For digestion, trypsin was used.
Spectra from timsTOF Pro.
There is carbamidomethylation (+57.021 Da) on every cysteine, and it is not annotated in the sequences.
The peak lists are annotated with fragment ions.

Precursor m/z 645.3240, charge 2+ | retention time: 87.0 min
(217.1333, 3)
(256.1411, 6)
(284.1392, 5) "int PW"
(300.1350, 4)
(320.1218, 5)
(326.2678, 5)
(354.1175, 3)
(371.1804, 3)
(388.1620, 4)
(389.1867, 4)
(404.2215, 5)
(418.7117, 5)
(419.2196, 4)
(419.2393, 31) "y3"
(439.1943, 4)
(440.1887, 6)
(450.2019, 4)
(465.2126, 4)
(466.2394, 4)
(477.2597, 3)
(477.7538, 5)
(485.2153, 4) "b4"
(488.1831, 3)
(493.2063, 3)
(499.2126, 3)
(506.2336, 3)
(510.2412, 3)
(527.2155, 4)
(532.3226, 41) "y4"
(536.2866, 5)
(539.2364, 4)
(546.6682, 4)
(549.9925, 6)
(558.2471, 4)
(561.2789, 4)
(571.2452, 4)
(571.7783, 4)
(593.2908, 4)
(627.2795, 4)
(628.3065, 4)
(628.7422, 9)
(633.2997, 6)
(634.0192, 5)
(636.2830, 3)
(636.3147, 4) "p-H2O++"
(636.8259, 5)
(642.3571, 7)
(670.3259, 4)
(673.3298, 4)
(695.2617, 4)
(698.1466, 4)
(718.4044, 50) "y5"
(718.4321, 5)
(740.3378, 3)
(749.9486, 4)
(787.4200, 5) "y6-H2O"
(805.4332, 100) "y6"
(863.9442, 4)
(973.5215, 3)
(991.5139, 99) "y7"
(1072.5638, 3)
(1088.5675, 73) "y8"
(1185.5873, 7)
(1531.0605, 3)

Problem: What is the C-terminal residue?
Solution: R (arginine).

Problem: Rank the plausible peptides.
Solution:
#1 NSPWSWLPFR, probability 0.99

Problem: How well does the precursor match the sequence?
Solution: Using the theoretical m/z of 645.3249, one obtains an error of -1.4 ppm.

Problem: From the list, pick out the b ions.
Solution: b4.

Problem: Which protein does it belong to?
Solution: LOW QUALITY PROTEIN: macrophage mannose receptor 1-like (LOC123726642, A0ABM3CT58, Salmo salar), residues 1224 to 1233 (shared; other genes: 7).

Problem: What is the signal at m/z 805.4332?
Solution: The ion observed at m/z 805.4332 is y6. It represents the last 6 residues (SWLPFR), charge 1+.